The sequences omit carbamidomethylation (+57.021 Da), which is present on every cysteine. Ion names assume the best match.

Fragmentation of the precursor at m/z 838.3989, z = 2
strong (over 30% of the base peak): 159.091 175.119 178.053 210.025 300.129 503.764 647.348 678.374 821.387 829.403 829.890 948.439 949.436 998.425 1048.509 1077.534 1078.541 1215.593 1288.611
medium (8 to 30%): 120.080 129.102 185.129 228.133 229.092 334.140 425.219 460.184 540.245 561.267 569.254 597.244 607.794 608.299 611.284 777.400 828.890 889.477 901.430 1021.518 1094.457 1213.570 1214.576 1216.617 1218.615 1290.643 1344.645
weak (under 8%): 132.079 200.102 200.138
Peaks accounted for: y1 at 175.12, y5 at 678.37, y8++ at 503.76, b2 at 229.09, b3 at 300.13, b10 at 998.43, y11-NH3 at 1288.61, precursor-NH3++ at 829.89, F immonium at 120.08, W immonium at 159.09
Likeliest peptide: NNAAPSDRGDWIGFR (confidence 90%)
Modified residues: none; Elemental formula: C72H106N24O23; Calculated mass: 1674.7863 Da; Share of listed intensity explained: 34%; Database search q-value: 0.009; Species: Pseudomonas aeruginosa

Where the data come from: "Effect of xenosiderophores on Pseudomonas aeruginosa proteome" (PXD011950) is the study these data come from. The sample analysed here came from Pseudomonas aeruginosa PAO1. Experimental condition: strain: PAO1; material: cell lysate; medium: iron-starvation medium. The digest was prepared with trypsin. The instrument was Q Exactive.